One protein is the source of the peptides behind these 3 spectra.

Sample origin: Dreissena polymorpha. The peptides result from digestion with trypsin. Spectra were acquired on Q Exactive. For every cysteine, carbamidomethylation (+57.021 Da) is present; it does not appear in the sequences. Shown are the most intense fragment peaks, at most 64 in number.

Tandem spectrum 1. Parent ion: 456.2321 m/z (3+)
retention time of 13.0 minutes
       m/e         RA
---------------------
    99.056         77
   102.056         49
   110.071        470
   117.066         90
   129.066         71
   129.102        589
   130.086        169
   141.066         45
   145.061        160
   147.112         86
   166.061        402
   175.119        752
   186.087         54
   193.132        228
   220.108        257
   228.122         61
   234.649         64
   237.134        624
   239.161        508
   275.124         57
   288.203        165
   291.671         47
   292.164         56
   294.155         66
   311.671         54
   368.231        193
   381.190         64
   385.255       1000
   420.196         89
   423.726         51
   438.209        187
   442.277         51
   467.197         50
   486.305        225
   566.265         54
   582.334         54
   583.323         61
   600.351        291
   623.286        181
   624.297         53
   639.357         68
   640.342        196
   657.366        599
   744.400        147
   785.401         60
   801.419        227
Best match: VHGSGQGSGNTPIR (high, 99%)
Fragment matches:
m/z 385.255: y3+
m/z 175.119: y1+
m/z 237.134: b2+
m/z 657.366: y6+
m/z 110.071: H immonium
m/z 600.351: y5+
m/z 193.132: y3++
m/z 801.419: y8+
m/z 486.305: y4+
m/z 640.342: y6-NH3+
m/z 368.231: y3-NH3+
m/z 438.209: b5+
m/z 623.286: b7+
m/z 288.203: y2+
m/z 145.061: int(GS)
m/z 744.400: y7+
m/z 117.066: int(GS-CO)
m/z 420.196: b5-H2O+
m/z 639.357: y6-H2O+
m/z 294.155: b3+
m/z 234.649: y4-H2O++
m/z 381.190: b4+
m/z 583.323: y5-NH3+
m/z 275.124: b6-NH3++
m/z 292.164: y5-NH3++
m/z 566.265: b6+
m/z 582.334: y5-H2O+
m/z 186.087: int(GQ)
m/z 291.671: y5-H2O++

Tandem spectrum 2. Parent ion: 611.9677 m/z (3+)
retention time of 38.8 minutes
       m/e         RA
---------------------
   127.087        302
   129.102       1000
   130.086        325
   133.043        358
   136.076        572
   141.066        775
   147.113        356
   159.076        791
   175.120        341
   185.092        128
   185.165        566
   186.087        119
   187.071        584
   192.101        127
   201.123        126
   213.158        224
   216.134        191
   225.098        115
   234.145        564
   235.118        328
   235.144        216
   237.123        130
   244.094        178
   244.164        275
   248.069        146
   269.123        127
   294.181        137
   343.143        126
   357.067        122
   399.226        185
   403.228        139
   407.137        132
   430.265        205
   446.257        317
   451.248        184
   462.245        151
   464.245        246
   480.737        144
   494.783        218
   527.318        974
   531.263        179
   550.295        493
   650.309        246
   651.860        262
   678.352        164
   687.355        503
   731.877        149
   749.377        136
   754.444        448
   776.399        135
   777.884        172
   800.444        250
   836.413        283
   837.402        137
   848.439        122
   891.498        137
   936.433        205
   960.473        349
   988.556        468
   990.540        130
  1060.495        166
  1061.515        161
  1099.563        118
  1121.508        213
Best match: GEGGACSLNPHGGLPPVSK (high, 99%)
Fragment matches:
m/z 129.102: y1-H2O+
m/z 527.318: y5+
m/z 159.076: a2+
m/z 187.071: b2+
m/z 234.145: y2+
m/z 988.556: y10+
m/z 754.444: y8+
m/z 133.043: C(cam) immonium
m/z 147.113: y1+
m/z 130.086: y1-NH3+
m/z 446.257: y9++
m/z 651.860: y13++
m/z 494.783: y10++
m/z 430.265: y4+
m/z 216.134: y2-H2O+
m/z 244.094: b3+
m/z 462.245: int(LNPH)
m/z 731.877: y14++
m/z 891.498: y9+
m/z 294.181: int(PPV)
m/z 186.087: int(GGA)

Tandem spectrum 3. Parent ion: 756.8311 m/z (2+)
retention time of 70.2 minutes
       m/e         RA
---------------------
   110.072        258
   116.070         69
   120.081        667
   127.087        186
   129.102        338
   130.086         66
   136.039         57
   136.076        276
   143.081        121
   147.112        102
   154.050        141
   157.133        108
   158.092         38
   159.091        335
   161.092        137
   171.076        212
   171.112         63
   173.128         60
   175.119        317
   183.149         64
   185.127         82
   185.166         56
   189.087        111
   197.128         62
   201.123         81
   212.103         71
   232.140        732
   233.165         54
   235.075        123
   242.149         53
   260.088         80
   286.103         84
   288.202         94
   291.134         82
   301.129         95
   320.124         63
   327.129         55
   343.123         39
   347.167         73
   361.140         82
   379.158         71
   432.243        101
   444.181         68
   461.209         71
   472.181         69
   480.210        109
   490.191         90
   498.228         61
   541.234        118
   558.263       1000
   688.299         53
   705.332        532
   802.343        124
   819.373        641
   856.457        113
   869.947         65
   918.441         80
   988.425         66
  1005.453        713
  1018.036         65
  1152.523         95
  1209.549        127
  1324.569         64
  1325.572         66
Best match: TSDGFWNFPNDGR (high, 99%)
Fragment matches:
m/z 558.263: y5+
m/z 232.140: y2+
m/z 1005.453: y8+
m/z 120.081: F immonium
m/z 819.373: y7+
m/z 705.332: y6+
m/z 159.091: W immonium
m/z 175.119: y1+
m/z 171.076: b2-H2O+
m/z 161.092: a2+
m/z 1209.549: y10+
m/z 802.343: y7-NH3+
m/z 541.234: y5-NH3+
m/z 189.087: b2+
m/z 1152.523: y9+
m/z 301.129: int(WN)
m/z 490.191: b5-H2O+
m/z 286.103: b3-H2O+
m/z 260.088: int(SDG)
m/z 347.167: y3+
m/z 461.209: y4+
m/z 212.103: int(PN)
m/z 444.181: y4-NH3+
m/z 1325.572: y11+ iso1
m/z 988.425: y8-NH3+
m/z 1324.569: y11+
m/z 320.124: int(DGF)
m/z 327.129: int(PND)
m/z 688.299: y6-NH3+
m/z 343.123: b4-H2O+
m/z 158.092: y1-NH3+

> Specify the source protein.
Uncharacterized protein (DPMN_131114, A0A9D4H414).

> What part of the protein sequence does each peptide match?
GEGGACSLNPHGGLPPVSK (42-60), VHGSGQGSGNTPIR (85-98), TSDGFWNFPNDGR (185-197).

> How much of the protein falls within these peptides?
A total of 46 of 248 residues (19%).